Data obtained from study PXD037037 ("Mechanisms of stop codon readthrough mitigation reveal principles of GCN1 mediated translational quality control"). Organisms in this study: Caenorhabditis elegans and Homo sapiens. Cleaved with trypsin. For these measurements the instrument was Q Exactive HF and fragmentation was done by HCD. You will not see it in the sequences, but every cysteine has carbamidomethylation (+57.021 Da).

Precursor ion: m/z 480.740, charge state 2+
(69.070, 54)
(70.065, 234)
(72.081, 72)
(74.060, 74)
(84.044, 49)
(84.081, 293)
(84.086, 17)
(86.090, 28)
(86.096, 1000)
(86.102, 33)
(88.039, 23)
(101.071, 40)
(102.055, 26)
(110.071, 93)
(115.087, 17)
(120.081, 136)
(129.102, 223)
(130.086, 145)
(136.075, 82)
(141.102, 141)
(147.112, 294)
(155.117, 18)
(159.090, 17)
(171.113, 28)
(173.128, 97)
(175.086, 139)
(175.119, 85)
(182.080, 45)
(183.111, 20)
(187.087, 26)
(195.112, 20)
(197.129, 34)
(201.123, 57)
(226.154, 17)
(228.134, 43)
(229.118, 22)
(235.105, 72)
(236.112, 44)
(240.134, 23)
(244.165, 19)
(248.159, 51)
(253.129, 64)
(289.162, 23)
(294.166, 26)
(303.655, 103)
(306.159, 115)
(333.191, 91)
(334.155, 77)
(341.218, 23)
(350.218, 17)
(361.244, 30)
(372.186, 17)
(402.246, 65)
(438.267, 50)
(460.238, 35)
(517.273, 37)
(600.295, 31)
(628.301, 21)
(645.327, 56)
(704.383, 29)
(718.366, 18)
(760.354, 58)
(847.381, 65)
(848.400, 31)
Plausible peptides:
- ISDQDLNR: 99%
Mods: none
Bond coverage: 7 of 7
Source protein: Ribonucleases P/MRP protein subunit POP1 (POP1, Q99575)
Order not shown by the fragments: none
Interpreted peaks: {"immonium L/I": 86.096, "a2": 173.128, "y1": 175.119, "y7": 847.381, "y3": 402.246, "y6": 760.354, "b2": 201.123, "y5": 645.327, "immonium Q-NH3": 84.044, "immonium Q": 101.071, "y4": 517.273, "immonium D": 88.039, "y2": 289.162, "y5-NH3": 628.301, "b2-H2O": 183.111}